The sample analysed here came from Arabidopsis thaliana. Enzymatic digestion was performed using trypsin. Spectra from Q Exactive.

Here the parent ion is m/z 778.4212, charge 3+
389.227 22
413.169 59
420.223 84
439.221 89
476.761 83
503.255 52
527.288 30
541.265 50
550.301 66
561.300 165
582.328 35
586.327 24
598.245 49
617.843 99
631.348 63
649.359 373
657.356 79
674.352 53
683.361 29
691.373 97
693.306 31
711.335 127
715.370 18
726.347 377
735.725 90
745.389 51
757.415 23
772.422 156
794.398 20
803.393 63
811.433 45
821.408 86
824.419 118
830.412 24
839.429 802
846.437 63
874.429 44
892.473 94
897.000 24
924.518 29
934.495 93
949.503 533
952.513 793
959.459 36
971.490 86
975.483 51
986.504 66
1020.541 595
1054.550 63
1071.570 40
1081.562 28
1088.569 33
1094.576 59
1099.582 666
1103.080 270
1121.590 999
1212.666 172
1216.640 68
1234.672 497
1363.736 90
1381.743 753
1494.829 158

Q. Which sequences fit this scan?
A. KPAEDGQLIFLTAGDKPLYEK
Probability: 99%
Also possible: none

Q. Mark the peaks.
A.
439.221  y3
649.359  y5
389.227  y6²⁺
892.473  y7
949.503  y8
1020.541  y9
1121.590  y10
561.300  y10²⁺
1234.672  y11
617.843  y11²⁺
1381.743  y12
691.373  y12²⁺
1494.829  y13
897.000  y16²⁺
1054.550  y19²⁺
1103.080  y20²⁺
735.725  y20³⁺
541.265  b5
726.347  b7
839.429  b8
420.223  b8²⁺
952.513  b9
476.761  b9²⁺
1099.582  b10
550.301  b10²⁺
1212.666  b11
657.356  b12²⁺
631.348  y5-H2O
1363.736  y12-H2O
1094.576  y20-NH3²⁺
934.495  b9-H2O
811.433  a8
924.518  a9
772.422  precursor-H2O³⁺
413.169  int PAED
503.255  int PLYE